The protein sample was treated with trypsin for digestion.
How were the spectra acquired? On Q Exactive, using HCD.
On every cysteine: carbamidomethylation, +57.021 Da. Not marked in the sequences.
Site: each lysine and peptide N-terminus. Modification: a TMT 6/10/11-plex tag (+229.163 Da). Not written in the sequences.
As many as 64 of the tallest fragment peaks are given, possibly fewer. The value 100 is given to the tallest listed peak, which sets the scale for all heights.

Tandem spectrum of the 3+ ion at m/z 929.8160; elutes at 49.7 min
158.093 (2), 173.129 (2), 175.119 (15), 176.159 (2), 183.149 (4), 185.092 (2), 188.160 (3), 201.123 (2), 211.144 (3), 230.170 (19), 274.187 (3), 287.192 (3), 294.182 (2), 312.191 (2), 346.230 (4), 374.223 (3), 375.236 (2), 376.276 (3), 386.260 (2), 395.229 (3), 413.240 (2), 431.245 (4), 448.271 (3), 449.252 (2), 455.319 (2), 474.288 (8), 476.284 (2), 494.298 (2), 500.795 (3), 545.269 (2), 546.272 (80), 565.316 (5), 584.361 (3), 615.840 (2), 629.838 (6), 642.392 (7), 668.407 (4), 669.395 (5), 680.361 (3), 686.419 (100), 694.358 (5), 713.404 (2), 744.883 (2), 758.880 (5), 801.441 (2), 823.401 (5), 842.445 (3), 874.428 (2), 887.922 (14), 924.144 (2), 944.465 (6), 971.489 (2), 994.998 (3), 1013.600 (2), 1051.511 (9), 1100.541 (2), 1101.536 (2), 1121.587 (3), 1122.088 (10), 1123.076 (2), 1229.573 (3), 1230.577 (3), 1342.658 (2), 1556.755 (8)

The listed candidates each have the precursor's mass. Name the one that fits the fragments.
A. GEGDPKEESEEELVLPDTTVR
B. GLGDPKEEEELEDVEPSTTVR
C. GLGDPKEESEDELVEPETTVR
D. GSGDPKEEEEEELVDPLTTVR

Option D.

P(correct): 99%
Peaks accounted for: 158.093 y1-NH3, 173.129 int(TV-CO), 175.119 y1, 183.149 int(PL-CO), 201.123 int(TV), 211.144 int(PL), 230.170 tag ion, 274.187 y2, 287.192 b1, 294.182 int(PLT-H2O), 312.191 int(PLT), 346.230 a2, 374.223 b2, 375.236 y3, 413.240 int(PLTT), 431.245 b3, 455.319 int(PK), 476.284 y4, 500.795 b6++, 546.272 b4, 565.316 b7++, 584.361 int(PKE), 629.838 b8++, 668.407 y6-H2O, 669.395 y6-NH3, 686.419 y6, 694.358 b9++, 713.404 int(PKEE), 758.880 b10++, 801.441 y7, 823.401 b11++, 842.445 int(PKEEE), 887.922 b12++, 924.144 prec-NH3+++, 944.465 b13++, 971.489 int(PKEEEE), 1013.600 y9, 1051.511 b15++, 1121.587 y17++